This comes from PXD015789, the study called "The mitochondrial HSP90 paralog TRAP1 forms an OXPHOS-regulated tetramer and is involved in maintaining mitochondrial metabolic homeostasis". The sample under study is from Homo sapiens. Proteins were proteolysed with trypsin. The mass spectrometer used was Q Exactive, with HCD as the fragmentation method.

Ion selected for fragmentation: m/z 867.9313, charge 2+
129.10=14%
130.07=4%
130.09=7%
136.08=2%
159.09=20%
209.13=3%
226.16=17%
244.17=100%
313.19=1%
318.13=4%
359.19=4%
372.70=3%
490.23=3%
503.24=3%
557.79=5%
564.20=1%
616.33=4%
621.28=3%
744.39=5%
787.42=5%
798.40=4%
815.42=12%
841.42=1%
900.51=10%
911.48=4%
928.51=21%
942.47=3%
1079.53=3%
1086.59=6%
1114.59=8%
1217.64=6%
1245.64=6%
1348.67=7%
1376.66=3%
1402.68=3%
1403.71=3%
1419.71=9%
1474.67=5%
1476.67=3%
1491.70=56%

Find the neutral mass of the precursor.
1733.848 Da; that is (m/z − 1.00728) times 2.

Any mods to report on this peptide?
Negative.

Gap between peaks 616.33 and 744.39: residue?
A difference of 128.06 is observed; it matches glutamine (Q), residue mass 128.06.

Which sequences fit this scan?
RMNTLQAIWMMDPK, probability 99%

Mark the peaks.
* 244.17 = y2
* 1491.70 = b12
* 928.51 = b8
* 159.09 = imm(W)
* 226.16 = y2-H2O
* 129.10 = y1-H2O
* 815.42 = b7
* 900.51 = a8
* 1114.59 = b9
* 1348.67 = a11
* 130.09 = y1-NH3
* 1245.64 = b10
* 1086.59 = a9
* 1217.64 = a10
* 1474.67 = b12-NH3
* 557.79 = b9++
* 787.42 = a7
* 744.39 = b6
* 616.33 = b5
* 359.19 = y3
* 911.48 = b8-NH3
* 318.13 = internal-WM
* 798.40 = b7-NH3
* 1376.66 = b11
* 490.23 = y4
* 621.28 = y5
* 503.24 = b4
* 564.20 = internal-WMMD
* 313.19 = internal-LQA